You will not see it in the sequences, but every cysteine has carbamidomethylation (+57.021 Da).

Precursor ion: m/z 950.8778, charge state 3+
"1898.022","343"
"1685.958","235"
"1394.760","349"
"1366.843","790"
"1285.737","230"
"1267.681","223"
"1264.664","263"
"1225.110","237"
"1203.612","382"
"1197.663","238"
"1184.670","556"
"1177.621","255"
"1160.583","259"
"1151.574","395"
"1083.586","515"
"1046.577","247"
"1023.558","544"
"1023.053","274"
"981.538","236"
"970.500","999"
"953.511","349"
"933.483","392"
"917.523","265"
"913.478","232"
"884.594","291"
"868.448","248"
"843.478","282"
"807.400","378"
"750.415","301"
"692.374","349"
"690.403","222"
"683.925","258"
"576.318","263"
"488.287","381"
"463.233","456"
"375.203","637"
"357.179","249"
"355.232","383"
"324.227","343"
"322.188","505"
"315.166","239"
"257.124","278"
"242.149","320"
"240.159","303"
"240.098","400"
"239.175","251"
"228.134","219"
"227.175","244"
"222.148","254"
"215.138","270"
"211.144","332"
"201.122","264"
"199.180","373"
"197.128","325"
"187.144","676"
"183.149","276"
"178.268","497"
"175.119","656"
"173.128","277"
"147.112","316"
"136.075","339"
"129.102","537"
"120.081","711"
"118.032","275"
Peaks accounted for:
- 175.119: y1 +R
- 884.594: y8
- 1366.843: y13
- 683.925: y13^2
- 1685.958: y16 +GFD
- 843.478: y16^2
- 1898.022: y18 +PD
- 1023.053: y19^2 +F
- 1184.670: y22^2 +PLL
- 227.175: b2 +IL
- 355.232: b3 +Q
- 199.180: a2
- 315.166: internal AKD
- 324.227: internal PLL
- 120.081: F immonium
- 1023.558: y19^2 iso1
Call: ILQQPLLFPDGFDPAAKDLLIGLLSR
Reliability: 90%
Next best: -
Theoretical neutral mass: 2849.6055 Da | Precursor mass error: +2.1 ppm | Explained intensity: 28% | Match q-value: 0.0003 | Protein: Serine/threonine-protein kinase YPK2/YKR2 (YPK2, P18961) | Protein's organism: Saccharomyces cerevisiae

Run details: The sample was taken from Saccharomyces cerevisiae. Sample conditions: material: recombinant full-length Sgo1 with condensin holo-complex; treatment: BS3 crosslinking; extract: gel band, GluC then trypsin digest. Digestion enzyme: trypsin. The mass spectrometer used for acquisition was Orbitrap Fusion Lumos.